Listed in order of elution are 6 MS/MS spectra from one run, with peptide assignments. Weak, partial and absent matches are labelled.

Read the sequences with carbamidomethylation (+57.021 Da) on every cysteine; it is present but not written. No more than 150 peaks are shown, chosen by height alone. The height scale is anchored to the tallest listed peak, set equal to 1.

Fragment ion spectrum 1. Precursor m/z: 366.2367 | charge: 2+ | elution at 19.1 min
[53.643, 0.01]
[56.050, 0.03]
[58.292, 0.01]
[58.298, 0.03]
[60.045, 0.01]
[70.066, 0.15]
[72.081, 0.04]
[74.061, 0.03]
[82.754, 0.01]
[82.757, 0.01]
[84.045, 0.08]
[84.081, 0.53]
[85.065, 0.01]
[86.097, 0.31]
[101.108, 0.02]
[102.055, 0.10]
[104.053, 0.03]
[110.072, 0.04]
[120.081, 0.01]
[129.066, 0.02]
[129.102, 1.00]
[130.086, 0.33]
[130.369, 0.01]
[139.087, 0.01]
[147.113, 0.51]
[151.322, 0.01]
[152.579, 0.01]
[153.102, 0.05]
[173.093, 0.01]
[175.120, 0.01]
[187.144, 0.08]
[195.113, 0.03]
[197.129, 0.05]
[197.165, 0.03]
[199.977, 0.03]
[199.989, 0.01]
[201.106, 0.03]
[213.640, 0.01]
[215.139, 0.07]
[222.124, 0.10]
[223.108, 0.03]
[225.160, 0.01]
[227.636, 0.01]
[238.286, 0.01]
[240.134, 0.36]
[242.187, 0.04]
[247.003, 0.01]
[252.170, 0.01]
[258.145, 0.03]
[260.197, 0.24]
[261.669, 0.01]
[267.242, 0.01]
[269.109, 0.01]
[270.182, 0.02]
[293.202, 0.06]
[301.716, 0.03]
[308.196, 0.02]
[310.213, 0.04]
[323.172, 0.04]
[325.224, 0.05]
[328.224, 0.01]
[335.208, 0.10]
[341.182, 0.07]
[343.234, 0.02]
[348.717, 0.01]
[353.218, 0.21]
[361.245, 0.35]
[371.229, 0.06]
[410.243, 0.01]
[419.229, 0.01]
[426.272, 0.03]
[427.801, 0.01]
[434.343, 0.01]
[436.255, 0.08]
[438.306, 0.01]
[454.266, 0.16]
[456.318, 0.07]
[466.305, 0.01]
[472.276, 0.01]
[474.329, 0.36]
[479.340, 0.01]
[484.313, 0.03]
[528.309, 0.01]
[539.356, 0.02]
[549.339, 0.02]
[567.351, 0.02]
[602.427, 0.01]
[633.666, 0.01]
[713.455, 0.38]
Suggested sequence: TGVITLK
Estimated probability: 25%
Could also be: TGIVTLK (10%); something unlisted (65%)
Two adjacent residues could be the other way round.
Measured neutral mass: 730.459 Da
Marked peaks, assuming the first: 72.081 (imm V) | 74.061 (a1) | 84.081 (imm K-NH3) | 86.097 (imm L/I) | 101.108 (imm K) | 129.102 (y1-H2O) | 130.086 (y1-NH3) | 147.113 (y1) | 187.144 (internal IT-CO) | 197.129 (internal IT-H2O) | 215.139 (internal IT) | 240.134 (b3-H2O) | 242.187 (y2-H2O) | 258.145 (b3) | 260.197 (y2) | 270.182 (internal GVI) | 310.213 (internal ITL-H2O) | 328.224 (internal ITL) | 343.234 (y3-H2O) | 353.218 (b4-H2O) | 361.245 (y3) | 371.229 (b4) | 454.266 (b5-H2O) | 456.318 (y4-H2O) | 472.276 (b5) | 474.329 (y4) | 567.351 (b6-H2O)

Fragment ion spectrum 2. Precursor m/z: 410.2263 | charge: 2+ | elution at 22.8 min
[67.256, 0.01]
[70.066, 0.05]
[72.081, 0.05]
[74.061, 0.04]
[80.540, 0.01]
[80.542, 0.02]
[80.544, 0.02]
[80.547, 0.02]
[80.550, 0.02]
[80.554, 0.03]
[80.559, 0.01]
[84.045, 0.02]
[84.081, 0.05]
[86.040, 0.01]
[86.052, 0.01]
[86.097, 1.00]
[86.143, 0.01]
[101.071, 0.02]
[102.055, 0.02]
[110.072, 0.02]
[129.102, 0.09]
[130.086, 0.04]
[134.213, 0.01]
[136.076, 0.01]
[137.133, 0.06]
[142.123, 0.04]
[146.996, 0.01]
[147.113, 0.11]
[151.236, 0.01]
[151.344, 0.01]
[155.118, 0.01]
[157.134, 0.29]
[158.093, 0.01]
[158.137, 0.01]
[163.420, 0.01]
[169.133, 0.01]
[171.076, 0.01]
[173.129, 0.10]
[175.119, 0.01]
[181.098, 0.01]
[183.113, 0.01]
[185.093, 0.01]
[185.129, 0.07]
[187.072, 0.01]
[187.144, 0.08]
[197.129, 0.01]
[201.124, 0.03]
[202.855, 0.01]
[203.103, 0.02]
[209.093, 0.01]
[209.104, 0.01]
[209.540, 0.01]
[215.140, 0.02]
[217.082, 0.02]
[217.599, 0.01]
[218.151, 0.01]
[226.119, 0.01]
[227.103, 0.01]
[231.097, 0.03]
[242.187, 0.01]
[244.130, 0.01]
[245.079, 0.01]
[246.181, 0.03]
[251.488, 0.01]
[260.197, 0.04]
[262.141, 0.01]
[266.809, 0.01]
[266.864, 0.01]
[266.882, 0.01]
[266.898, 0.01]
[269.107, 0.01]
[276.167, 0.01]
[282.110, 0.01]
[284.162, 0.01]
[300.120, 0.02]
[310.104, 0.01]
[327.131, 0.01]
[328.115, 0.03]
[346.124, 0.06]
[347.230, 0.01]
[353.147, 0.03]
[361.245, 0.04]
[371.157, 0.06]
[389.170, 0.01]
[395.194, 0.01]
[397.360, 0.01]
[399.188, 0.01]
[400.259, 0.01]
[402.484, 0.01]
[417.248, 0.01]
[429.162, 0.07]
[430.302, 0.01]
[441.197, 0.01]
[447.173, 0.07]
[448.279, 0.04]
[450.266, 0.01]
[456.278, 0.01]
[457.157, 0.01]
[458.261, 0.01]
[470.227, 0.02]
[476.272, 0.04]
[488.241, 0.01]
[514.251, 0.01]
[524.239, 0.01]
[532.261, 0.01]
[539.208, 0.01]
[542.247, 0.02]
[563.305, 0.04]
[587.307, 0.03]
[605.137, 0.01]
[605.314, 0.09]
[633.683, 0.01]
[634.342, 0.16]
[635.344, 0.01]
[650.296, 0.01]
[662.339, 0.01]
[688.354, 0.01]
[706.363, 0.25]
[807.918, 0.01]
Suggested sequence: ITEDTIK
Estimated probability: 98%
Modifications: none; Molecular formula: C35H62N8O14; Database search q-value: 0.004; Measured neutral mass: 818.438 Da
Marked peaks: 74.061 (imm T) | 84.045 (imm E-H2O) | 84.081 (imm K-NH3) | 86.097 (imm L/I) | 102.055 (imm E) | 129.102 (y1-H2O) | 130.086 (y1-NH3) | 147.113 (y1) | 187.144 (a2) | 197.129 (b2-H2O) | 203.103 (internal TE-CO) | 215.140 (b2) | 217.082 (internal DT) | 231.097 (internal TE) | 242.187 (y2-H2O) | 245.079 (internal ED) | 260.197 (y2) | 328.115 (internal TED-H2O) | 346.124 (internal TED) | 361.245 (y3) | 441.197 (b4-H2O) | 447.173 (internal TEDT) | 458.261 (y4-H2O) | 476.272 (y4) | 542.247 (b5-H2O) | 587.307 (y5-H2O) | 605.314 (y5) | 688.354 (y6-H2O) | 706.363 (y6)
Further peaks fit a co-eluting peptide: ALADTTVK [z=2] - 185.129 (b2) | 246.181 (y2) | 347.230 (y3) | 448.279 (y4) | 563.305 (y5) | 634.342 (y6)

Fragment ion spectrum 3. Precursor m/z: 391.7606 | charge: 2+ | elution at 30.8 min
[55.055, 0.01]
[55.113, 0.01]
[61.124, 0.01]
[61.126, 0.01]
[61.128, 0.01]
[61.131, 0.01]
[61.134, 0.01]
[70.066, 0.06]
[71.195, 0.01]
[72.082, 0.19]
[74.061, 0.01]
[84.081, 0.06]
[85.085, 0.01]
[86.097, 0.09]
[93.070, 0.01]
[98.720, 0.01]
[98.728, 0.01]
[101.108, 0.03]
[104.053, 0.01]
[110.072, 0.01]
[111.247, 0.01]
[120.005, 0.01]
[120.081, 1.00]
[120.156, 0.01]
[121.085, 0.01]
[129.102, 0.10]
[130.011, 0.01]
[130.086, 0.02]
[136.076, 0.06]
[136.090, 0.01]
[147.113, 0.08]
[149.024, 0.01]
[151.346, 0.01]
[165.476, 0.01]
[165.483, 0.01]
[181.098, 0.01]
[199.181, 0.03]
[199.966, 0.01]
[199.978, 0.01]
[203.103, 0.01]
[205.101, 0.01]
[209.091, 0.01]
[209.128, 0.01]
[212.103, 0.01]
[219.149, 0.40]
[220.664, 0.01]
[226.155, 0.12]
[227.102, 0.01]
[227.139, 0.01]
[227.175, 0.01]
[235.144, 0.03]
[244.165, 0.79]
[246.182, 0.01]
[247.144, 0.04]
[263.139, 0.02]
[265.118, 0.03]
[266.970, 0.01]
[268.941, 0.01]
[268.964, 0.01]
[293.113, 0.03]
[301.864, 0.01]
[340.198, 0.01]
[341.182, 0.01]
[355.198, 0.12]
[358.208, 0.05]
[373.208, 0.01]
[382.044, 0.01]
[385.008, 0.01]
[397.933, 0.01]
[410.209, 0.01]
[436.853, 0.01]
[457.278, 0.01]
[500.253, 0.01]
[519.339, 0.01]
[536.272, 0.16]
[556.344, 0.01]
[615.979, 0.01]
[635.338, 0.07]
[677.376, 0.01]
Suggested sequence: none found
Measured neutral mass: 781.507 Da

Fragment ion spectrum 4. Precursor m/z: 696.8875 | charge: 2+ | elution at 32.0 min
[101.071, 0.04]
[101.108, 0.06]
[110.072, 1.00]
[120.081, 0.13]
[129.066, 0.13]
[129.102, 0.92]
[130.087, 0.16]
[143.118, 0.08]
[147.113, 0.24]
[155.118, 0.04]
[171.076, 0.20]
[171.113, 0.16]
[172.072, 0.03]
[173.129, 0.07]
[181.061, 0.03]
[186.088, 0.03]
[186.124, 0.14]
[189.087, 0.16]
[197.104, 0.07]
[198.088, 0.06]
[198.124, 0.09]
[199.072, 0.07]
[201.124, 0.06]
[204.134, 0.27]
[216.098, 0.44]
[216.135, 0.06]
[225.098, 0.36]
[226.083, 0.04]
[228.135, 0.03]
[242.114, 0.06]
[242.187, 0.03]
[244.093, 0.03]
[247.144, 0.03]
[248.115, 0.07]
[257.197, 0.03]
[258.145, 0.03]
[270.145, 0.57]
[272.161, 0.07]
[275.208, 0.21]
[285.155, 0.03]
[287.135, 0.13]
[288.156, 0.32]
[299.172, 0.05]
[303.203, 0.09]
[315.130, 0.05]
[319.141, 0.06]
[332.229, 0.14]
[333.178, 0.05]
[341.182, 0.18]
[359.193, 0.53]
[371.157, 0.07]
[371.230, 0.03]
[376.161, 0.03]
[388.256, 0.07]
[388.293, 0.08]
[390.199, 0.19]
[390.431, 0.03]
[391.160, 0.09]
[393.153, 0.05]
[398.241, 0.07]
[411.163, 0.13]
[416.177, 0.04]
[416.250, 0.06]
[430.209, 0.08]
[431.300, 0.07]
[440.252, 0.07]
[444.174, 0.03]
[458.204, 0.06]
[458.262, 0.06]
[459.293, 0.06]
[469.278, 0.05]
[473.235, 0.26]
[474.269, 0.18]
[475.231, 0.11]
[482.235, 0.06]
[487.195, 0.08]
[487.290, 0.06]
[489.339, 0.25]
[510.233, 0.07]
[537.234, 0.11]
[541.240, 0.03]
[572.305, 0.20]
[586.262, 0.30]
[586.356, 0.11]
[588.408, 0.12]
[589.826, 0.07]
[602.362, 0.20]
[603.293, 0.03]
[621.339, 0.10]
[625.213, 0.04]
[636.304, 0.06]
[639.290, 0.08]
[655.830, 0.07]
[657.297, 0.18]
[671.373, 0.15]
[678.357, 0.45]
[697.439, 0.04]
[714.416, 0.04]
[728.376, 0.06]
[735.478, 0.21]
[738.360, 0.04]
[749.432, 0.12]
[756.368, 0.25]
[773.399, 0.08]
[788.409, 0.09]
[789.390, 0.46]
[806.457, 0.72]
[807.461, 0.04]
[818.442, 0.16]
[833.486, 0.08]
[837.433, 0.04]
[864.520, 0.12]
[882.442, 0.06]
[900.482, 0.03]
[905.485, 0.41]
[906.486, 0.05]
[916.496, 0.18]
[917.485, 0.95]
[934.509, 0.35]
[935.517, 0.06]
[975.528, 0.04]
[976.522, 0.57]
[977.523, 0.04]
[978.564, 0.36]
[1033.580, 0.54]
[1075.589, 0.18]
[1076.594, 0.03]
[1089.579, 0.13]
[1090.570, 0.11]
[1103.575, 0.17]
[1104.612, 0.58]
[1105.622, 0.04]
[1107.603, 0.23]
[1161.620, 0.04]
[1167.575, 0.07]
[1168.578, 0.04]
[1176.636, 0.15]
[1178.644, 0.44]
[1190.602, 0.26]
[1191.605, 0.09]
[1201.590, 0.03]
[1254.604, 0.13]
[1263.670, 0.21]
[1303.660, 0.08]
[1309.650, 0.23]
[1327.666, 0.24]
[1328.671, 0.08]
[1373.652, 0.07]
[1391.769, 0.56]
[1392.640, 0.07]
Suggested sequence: none found
Measured neutral mass: 1391.760 Da
Several fragments fit a peptide of similar m/z: KSTVAVQGFGNVGK [z=2] - 147.113 (y1) | 204.134 (y2) | 216.135 (b2) | 303.203 (y3) | 416.250 (b4) | 474.269 (y5) | 487.290 (b5) | 586.356 (b6) | 621.339 (y6) | 678.357 (y7) | 714.416 (b7) | 905.485 (y9) | 975.528 (b10) | 976.522 (y10) | 1075.589 (y11) | 1176.636 (y12) | 1263.670 (y13)

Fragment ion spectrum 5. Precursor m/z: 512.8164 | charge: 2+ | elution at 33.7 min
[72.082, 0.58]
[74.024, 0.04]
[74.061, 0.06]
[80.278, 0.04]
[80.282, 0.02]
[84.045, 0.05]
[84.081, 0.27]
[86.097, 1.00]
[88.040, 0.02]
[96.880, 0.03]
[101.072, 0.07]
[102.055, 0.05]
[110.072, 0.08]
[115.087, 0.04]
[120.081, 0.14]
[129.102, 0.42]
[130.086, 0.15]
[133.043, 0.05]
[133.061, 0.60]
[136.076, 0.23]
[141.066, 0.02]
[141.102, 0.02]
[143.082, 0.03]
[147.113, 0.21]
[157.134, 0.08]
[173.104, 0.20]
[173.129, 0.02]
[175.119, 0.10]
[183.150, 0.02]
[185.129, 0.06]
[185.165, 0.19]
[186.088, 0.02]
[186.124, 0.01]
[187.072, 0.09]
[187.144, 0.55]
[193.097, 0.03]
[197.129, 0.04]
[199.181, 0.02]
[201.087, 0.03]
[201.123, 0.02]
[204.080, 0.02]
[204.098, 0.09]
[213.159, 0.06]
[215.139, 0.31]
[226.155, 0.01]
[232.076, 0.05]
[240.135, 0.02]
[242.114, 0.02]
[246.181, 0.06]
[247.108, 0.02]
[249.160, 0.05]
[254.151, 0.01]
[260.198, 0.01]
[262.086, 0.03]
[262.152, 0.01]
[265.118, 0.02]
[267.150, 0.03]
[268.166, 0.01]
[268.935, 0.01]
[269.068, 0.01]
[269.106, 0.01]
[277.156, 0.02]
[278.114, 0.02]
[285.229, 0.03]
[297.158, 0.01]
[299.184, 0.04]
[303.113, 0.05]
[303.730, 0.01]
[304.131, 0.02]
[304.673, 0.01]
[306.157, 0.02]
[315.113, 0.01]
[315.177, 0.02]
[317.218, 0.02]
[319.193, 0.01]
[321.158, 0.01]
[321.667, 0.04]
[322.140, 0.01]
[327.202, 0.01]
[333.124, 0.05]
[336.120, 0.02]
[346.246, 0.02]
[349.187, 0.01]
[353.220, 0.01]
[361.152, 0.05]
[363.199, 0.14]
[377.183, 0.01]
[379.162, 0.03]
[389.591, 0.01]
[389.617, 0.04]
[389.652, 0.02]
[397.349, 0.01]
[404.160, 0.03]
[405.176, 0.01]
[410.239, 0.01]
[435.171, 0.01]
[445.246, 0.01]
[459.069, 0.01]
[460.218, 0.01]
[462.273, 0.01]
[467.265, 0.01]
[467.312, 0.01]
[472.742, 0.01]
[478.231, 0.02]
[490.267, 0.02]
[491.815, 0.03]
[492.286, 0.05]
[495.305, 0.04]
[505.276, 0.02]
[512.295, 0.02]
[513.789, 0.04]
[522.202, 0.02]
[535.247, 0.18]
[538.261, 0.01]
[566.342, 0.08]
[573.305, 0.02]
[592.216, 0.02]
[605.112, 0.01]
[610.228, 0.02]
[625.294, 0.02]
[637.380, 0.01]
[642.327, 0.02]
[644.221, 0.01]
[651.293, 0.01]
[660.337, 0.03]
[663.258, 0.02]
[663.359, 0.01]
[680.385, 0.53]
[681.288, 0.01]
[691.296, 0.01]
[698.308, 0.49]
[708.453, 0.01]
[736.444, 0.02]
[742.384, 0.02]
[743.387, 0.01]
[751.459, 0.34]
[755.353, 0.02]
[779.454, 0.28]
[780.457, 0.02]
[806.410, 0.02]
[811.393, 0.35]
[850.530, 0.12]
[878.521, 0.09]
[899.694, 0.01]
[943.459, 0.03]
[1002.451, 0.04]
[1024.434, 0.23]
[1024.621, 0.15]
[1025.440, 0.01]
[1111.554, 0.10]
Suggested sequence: no reliable match
Measured neutral mass: 1023.618 Da

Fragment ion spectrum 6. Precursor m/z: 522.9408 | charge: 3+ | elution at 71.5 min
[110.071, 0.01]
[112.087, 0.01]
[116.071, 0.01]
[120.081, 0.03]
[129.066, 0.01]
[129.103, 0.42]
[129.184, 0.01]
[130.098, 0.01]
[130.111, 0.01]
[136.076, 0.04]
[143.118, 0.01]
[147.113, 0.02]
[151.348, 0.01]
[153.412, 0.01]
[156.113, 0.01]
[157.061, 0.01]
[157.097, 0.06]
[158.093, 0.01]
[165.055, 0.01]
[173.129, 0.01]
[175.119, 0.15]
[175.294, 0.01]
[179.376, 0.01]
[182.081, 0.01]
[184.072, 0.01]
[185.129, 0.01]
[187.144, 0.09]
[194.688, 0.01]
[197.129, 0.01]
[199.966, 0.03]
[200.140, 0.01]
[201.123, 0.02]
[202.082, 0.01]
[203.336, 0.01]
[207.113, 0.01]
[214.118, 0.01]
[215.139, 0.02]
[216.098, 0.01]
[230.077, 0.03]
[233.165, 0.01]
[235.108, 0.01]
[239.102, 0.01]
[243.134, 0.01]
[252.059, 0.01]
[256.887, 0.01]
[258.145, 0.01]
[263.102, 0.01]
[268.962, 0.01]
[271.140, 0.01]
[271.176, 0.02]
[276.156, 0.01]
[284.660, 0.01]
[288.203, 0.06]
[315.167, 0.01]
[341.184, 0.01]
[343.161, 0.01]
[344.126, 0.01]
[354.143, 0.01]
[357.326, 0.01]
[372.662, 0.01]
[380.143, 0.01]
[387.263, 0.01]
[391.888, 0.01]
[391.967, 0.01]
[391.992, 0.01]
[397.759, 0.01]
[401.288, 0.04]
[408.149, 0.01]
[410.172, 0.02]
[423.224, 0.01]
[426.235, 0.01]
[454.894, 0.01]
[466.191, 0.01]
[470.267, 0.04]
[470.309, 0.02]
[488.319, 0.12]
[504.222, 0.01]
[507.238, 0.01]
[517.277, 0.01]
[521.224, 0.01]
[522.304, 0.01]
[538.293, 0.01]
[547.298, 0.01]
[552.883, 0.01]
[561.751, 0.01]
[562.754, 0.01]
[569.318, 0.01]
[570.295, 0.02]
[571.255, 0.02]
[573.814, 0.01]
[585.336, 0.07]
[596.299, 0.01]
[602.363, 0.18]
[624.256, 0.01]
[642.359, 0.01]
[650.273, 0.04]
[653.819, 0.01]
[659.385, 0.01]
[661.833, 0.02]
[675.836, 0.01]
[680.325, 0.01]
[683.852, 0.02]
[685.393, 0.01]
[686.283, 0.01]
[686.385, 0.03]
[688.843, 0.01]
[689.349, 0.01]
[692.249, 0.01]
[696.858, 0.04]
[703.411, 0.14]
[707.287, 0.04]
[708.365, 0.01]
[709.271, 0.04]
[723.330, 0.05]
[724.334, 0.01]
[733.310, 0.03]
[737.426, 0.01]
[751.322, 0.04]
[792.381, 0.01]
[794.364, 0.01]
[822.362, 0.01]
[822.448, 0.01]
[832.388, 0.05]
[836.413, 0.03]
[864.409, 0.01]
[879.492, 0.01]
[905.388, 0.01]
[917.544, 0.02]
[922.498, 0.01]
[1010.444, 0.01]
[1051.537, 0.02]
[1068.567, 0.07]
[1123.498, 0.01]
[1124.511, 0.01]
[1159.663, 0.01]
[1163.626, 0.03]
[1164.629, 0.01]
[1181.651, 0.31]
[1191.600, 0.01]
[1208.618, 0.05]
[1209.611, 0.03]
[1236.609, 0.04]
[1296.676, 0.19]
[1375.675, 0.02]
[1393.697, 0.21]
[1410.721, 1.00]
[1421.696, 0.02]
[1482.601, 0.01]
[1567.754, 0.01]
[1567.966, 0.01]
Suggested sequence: no confident match
Measured neutral mass: 1565.801 Da

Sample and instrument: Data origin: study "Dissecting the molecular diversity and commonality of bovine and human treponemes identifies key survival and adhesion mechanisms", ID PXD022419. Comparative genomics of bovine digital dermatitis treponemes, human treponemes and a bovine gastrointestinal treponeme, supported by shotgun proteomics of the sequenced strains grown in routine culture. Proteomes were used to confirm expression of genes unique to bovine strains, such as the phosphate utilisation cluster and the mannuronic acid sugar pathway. The sample: organism: Treponema phagedenis; material: cell pellet. The digestion used trypsin. Instrument: Q Exactive.